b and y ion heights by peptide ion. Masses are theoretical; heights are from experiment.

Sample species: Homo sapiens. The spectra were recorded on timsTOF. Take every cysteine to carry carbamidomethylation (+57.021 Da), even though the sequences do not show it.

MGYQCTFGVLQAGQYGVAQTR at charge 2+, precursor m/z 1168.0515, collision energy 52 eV
BEGIN PEAKS
(404.225 51%) = y3
(480.191 100%) = b4
(631.352 35%) = y6
(640.222 67%) = b5
(794.416 94%) = y7
(888.338 66%) = b7
(922.474 76%) = y8
(979.496 88%) = y9
(1050.533 84%) = y10
(1178.591 39%) = y11
(1291.675 40%) = y12
END PEAKS

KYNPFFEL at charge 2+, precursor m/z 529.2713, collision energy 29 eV
BEGIN PEAKS
(406.208 66%) = b3
(503.261 100%) = b4
(650.330 91%) = b5
(652.334 96%) = y5
(766.377 75%) = y6
(797.398 39%) = b6
(926.441 70%) = b7
END PEAKS

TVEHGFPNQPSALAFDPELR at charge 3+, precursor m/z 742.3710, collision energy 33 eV
BEGIN PEAKS
(288.203 50%) = y2
(384.687 58%) = b7(2+)
(441.709 36%) = b8(2+)
(467.225 47%) = b4
(505.738 66%) = b9(2+)
(514.298 48%) = y4
(524.246 7%) = b5
(554.265 53%) = b10(2+)
(559.796 49%) = y10(2+)
(608.322 38%) = y11(2+)
(629.325 41%) = y5
(633.299 54%) = b12(2+)
(671.315 68%) = b6
(689.841 50%) = b13(2+)
(725.360 79%) = b14(2+)
(776.394 60%) = y6
(847.431 45%) = y7
(856.407 54%) = b16(2+)
(882.410 38%) = b8
(960.515 38%) = y8
(1010.469 71%) = b9
(1031.552 41%) = y9
(1118.584 100%) = y10
(1215.637 37%) = y11
(1265.591 30%) = b12
END PEAKS